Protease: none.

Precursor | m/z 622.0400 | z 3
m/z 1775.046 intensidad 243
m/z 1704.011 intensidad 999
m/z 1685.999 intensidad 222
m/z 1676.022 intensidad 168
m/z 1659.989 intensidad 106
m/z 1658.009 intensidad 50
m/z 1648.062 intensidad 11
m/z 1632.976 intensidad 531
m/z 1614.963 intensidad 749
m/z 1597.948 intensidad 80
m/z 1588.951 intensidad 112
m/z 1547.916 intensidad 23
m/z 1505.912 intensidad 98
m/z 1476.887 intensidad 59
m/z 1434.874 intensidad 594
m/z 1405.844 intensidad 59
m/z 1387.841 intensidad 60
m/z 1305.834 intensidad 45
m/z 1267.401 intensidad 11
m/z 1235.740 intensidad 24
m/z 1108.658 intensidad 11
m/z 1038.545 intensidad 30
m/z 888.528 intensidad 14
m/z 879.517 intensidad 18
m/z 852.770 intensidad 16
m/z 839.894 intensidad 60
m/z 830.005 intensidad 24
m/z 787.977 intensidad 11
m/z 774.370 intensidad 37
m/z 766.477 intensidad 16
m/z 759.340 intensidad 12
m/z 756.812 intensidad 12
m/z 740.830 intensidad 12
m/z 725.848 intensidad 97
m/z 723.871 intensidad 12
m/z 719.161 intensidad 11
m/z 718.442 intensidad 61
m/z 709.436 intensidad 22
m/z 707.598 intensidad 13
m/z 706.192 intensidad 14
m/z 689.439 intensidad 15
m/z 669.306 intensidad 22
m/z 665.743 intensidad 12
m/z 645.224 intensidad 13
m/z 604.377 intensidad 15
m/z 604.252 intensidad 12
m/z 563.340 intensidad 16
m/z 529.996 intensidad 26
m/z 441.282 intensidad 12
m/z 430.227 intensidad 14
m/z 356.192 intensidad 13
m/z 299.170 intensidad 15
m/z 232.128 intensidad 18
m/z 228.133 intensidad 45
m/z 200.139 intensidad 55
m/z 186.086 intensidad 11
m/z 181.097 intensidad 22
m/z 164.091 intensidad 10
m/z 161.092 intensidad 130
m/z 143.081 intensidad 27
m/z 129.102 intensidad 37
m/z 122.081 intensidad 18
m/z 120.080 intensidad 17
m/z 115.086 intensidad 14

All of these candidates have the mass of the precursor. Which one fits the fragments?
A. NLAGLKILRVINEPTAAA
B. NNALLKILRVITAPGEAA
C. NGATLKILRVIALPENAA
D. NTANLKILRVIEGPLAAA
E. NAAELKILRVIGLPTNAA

NLAGLKILRVINEPTAAA, listed as A. b and y ions with a match: 11 for A, 4 for B, 3 for C, 5 for D and 4 for E.

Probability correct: 0.99
Peak identities:
1704.011 b16
1614.963 b15-H2O
1434.874 b13
1632.976 b15
1775.046 b17
1685.999 b16-H2O
1676.022 a16
161.092 y2
200.139 a2
1305.834 b12
228.133 b2
143.081 y2-H2O
1547.916 y15-H2O
232.128 y3
879.517 b17-NH3^2+
299.170 b3
430.227 y5
356.192 b4